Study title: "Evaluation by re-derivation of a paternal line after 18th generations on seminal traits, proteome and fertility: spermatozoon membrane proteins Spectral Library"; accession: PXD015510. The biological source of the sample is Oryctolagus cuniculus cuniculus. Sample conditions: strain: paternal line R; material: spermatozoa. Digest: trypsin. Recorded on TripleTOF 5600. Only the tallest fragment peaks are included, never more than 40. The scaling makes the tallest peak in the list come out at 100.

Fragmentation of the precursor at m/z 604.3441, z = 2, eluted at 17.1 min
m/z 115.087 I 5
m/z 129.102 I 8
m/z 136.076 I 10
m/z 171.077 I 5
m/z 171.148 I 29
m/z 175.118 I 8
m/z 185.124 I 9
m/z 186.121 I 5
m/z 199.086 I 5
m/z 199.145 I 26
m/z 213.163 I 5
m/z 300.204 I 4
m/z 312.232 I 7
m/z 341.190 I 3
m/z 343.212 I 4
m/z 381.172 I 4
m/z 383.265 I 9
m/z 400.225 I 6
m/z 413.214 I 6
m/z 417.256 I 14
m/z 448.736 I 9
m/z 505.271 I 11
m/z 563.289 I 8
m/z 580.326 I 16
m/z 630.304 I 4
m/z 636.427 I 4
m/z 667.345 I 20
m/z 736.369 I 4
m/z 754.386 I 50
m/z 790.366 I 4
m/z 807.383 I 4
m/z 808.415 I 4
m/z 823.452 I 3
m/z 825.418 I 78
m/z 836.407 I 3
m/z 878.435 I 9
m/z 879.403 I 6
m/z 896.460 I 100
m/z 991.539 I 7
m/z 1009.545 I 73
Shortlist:
- VVIAASSYGKGR (99%)
Molecular formula: C53H90N16O16
Error: +1.3 ppm
Bond coverage: 8 of 11
Order not shown by the fragments: G9-G11
Fragment matches: 896.460: y9; 825.418: y8; 1009.545: y10; 754.386: y7; 171.148: a2; 199.145: b2; 667.345: y6; 580.326: y5; 417.256: y4; 505.271: y10(2+); 136.076: Imm-Y; 383.265: b4; 448.736: y9(2+); 878.435: y9-18; 175.118: y1; 563.289: y5-17; 312.232: b3; 991.539: y10-18; 400.225: y4-17; 413.214: y8(2+); 736.369: y7-18; 343.212: y3-17